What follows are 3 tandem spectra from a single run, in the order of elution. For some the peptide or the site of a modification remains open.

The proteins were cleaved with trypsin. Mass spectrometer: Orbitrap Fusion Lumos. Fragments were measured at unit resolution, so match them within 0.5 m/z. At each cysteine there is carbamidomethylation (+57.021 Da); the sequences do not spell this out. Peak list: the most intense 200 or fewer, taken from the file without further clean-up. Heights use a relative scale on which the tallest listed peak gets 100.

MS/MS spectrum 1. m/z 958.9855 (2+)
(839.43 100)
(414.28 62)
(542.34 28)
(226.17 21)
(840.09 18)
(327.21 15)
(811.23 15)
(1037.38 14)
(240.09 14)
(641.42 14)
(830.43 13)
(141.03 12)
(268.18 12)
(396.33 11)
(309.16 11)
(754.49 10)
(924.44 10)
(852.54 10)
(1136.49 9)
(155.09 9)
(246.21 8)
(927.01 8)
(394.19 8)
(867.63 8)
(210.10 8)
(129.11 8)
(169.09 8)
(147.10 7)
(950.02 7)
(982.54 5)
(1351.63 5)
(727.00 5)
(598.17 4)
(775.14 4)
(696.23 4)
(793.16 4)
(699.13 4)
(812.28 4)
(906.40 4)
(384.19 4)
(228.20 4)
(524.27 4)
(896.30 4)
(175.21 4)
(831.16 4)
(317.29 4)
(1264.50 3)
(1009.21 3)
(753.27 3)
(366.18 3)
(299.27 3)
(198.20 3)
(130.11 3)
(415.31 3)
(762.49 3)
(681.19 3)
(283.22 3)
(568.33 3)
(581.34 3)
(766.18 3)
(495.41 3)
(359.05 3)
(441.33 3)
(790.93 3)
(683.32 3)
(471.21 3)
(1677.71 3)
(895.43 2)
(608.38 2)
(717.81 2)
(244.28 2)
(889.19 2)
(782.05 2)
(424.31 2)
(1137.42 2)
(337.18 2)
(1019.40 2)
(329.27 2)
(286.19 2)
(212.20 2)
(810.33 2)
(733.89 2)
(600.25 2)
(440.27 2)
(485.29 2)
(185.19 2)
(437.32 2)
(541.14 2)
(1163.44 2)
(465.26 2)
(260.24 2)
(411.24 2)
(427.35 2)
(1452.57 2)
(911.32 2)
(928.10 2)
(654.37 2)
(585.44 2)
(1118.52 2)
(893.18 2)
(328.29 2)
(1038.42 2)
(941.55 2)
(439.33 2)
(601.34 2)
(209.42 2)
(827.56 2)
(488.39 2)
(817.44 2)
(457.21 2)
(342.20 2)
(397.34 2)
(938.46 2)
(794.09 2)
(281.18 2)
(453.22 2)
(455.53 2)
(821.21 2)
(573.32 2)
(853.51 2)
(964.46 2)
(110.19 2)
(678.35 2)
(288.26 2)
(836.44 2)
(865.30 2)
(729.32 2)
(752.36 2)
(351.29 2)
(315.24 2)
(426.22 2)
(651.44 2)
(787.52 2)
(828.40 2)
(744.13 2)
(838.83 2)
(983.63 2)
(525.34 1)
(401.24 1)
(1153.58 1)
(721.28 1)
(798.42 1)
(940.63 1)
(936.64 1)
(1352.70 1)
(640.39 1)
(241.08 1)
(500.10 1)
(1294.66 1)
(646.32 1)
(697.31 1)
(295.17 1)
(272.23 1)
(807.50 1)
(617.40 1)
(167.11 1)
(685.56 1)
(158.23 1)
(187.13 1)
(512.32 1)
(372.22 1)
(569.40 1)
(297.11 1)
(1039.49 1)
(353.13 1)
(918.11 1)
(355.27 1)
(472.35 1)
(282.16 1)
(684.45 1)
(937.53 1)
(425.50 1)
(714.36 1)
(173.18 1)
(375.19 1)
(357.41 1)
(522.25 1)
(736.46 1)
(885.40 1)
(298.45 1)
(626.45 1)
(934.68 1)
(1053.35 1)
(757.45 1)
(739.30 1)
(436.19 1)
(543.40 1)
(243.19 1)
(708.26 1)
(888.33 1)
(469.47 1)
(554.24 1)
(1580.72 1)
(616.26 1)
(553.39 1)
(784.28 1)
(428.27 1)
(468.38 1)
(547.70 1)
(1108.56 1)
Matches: {"QVTRLTGNGNEWM[Oxidation]PIGK": "highly likely, 95%"}
Labelled peaks:
ion	m/z
y1-H2O	129.11
y1	147.10
b2-H2O	210.10
b2	228.20
y3-H2O	299.27
y3	317.29
b3	329.27
y4-H2O	396.33
y4-H2O isotope	397.34
y4	414.28
y4 isotope	415.31
b4	485.29
y9++	524.27
b8-H2O	852.54
precursor-H2O++	950.02

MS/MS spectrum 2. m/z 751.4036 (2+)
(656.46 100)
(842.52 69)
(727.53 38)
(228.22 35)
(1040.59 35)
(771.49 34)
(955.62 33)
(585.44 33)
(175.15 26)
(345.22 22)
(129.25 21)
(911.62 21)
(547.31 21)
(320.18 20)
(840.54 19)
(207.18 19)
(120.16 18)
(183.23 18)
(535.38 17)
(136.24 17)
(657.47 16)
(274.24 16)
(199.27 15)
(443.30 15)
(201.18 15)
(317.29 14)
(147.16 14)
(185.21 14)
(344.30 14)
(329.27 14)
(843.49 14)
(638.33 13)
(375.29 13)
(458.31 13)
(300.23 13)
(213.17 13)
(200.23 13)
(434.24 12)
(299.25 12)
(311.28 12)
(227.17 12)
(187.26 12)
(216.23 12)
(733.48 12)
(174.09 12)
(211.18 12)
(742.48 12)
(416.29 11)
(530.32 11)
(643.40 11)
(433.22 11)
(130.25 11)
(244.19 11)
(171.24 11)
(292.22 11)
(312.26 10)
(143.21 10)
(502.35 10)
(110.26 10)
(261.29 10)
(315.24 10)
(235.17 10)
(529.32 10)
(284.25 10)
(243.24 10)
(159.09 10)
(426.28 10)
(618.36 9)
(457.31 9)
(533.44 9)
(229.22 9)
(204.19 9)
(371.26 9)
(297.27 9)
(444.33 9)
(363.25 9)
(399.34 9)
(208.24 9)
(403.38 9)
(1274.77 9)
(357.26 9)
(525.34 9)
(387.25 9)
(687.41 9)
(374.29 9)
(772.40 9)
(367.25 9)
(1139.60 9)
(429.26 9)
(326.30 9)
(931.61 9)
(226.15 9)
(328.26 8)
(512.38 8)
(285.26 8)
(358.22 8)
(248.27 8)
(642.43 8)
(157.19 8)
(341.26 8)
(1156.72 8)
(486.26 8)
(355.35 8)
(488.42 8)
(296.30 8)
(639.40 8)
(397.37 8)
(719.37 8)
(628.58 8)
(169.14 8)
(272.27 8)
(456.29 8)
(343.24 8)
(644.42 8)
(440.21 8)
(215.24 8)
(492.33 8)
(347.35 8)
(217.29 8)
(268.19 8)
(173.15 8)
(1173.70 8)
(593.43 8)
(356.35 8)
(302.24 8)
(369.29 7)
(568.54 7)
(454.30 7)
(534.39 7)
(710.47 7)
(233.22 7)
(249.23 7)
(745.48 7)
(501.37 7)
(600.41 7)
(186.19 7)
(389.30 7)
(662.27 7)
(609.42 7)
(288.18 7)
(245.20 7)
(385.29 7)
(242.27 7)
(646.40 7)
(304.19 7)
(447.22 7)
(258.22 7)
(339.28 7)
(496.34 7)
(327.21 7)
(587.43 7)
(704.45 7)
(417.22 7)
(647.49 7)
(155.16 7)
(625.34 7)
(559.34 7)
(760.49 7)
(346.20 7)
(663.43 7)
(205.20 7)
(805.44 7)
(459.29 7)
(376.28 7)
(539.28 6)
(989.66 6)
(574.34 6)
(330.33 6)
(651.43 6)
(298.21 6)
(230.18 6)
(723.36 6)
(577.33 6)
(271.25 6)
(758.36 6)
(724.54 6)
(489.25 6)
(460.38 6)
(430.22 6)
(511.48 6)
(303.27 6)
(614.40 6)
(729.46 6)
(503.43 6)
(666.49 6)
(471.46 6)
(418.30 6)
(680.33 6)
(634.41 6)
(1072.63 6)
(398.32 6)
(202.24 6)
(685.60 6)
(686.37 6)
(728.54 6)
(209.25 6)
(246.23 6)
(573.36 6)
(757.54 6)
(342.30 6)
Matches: {"LSQPTVTLDMAIGR": "highly likely, 90%"}
Labelled peaks:
ion	m/z
y1-H2O	157.19
a2	173.15
y1	175.15
b2-H2O	183.23
b2	201.18
b3-H2O	311.28
y3-NH3	328.26
b3	329.27
y3	345.22
y4	416.29
b4	426.28
y9++	488.42
y5-H2O	529.32
y5	547.31
b6-NH3	609.42
b7-NH3	710.47
b7	727.53
b7 isotope	728.54
precursor-H2O++	742.48
y7-H2O	757.54
b8	840.54
b9	955.62
b11-H2O	1139.60
y11	1173.70

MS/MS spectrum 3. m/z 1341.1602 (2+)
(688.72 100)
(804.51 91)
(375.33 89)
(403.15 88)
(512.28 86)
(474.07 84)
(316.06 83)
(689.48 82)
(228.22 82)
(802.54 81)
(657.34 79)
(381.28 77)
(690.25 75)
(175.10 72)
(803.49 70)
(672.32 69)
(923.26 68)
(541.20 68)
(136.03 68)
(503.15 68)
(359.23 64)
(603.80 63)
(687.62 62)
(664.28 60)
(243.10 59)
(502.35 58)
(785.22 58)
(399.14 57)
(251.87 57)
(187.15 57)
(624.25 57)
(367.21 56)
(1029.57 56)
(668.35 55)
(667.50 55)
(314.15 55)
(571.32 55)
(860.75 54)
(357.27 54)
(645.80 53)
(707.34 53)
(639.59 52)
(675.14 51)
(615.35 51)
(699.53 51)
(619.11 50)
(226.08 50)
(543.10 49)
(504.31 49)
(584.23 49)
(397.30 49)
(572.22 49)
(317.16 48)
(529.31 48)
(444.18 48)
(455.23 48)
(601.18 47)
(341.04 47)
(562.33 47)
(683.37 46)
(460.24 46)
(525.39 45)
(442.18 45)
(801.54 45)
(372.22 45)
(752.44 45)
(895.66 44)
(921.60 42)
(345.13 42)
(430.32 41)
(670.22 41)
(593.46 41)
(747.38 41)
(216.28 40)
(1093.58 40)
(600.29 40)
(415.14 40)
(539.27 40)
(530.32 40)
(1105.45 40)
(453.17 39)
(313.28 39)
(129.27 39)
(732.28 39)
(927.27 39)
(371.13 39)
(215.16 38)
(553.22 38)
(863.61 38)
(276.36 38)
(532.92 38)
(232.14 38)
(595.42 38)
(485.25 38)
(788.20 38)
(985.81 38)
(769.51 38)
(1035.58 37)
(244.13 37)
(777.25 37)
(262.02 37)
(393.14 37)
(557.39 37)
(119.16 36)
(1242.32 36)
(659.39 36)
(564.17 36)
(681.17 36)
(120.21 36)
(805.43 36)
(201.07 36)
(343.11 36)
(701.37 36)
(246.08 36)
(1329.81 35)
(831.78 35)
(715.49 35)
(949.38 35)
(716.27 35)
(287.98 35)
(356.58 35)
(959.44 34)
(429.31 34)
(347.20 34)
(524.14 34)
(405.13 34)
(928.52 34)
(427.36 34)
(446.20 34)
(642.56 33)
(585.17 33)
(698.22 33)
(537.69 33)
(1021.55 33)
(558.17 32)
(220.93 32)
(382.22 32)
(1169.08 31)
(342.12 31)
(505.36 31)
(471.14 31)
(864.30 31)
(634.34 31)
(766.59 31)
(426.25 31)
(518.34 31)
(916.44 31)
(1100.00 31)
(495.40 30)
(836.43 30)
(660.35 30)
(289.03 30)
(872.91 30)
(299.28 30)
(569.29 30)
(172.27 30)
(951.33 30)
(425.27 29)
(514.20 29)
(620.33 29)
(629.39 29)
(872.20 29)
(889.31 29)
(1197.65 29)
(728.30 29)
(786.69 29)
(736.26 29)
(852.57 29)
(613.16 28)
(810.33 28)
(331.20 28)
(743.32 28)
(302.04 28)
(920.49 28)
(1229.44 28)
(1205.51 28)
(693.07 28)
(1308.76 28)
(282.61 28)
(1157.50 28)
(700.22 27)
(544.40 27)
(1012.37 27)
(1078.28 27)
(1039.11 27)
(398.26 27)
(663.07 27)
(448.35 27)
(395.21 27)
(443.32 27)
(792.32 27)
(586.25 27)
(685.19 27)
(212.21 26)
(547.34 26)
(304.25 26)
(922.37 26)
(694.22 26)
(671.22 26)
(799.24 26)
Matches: {"ATAIWM[Oxidation]SFDKQEGEWPTGVRLSR": "about even, 50%"}
Labelled peaks:
ion	m/z
y1	175.10
b4	357.27
y3	375.33
y11++	629.39
y6	687.62
b7	777.25